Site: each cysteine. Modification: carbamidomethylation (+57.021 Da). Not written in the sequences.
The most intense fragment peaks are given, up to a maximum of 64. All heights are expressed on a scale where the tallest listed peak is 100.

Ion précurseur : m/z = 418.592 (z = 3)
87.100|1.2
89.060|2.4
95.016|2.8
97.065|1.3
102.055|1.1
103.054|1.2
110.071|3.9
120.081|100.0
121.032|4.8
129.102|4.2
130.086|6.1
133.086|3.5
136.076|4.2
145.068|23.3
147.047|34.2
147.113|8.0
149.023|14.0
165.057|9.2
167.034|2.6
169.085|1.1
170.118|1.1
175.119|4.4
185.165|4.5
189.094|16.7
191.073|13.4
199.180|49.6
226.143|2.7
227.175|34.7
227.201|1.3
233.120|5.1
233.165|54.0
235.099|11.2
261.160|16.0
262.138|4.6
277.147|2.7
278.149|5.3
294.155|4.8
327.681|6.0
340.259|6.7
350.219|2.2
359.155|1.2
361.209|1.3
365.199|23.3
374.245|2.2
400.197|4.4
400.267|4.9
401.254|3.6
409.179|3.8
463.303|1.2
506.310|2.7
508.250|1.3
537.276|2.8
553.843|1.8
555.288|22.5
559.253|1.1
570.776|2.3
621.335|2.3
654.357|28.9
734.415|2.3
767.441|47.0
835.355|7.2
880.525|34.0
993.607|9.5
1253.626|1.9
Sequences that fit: {"FLLLIVHGVDK": 0.99}
Mods: none; Formula: C61H100N14O14; Calculated mass: 1252.7543 Da; Share of listed intensity explained: 66%; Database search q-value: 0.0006; Precursor neutral mass: 1252.754 Da
Identified fragments:
87.100|1.2 [?]
89.060|2.4 [?]
95.016|2.8 [?]
97.065|1.3 [?]
102.055|1.1 [?]
103.054|1.2 [?]
110.071|3.9 [imm H]
120.081|100.0 [imm F]
121.032|4.8 [?]
129.102|4.2 [y1-H2O]
130.086|6.1 [y1-NH3]
133.086|3.5 [?]
136.076|4.2 [?]
145.068|23.3 [?]
147.047|34.2 [?]
147.113|8.0 [y1]
149.023|14.0 [?]
165.057|9.2 [?]
167.034|2.6 [?]
169.085|1.1 [?]
170.118|1.1 [?]
175.119|4.4 [?]
185.165|4.5 [?]
189.094|16.7 [?]
191.073|13.4 [?]
199.180|49.6 [int LL-CO]
226.143|2.7 [?]
227.175|34.7 [int LL]
227.201|1.3 [?]
233.120|5.1 [?]
233.165|54.0 [a2]
235.099|11.2 [?]
261.160|16.0 [b2]
262.138|4.6 [y2]
277.147|2.7 [?]
278.149|5.3 [y5++]
294.155|4.8 [int VHG]
327.681|6.0 [y6++]
340.259|6.7 [int LLL]
350.219|2.2 [int IVH]
359.155|1.2 [?]
361.209|1.3 [y3]
365.199|23.3 [?]
374.245|2.2 [b3]
400.197|4.4 [?]
400.267|4.9 [?]
401.254|3.6 [?]
409.179|3.8 [?]
463.303|1.2 [int LIVH]
506.310|2.7 [?]
508.250|1.3 [?]
537.276|2.8 [y5-H2O]
553.843|1.8 [y10++]
555.288|22.5 [y5]
559.253|1.1 [?]
570.776|2.3 [?]
621.335|2.3 [?]
654.357|28.9 [y6]
734.415|2.3 [?]
767.441|47.0 [y7]
835.355|7.2 [?]
880.525|34.0 [y8]
993.607|9.5 [y9]
1253.626|1.9 [?]

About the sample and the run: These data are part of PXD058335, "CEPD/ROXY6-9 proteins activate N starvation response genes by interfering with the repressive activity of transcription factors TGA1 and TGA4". Species: Arabidopsis thaliana. Recorded for this sample: strain: Col-0; material: root; treatment: biotin 150 µM, 1 h; extract: streptavidin pull-down of biotinylated proteins. The proteins underwent trypsin digestion. MS/MS acquired on Q Exactive HF. The software merged each recognised isotope cluster into one peak at charge 1.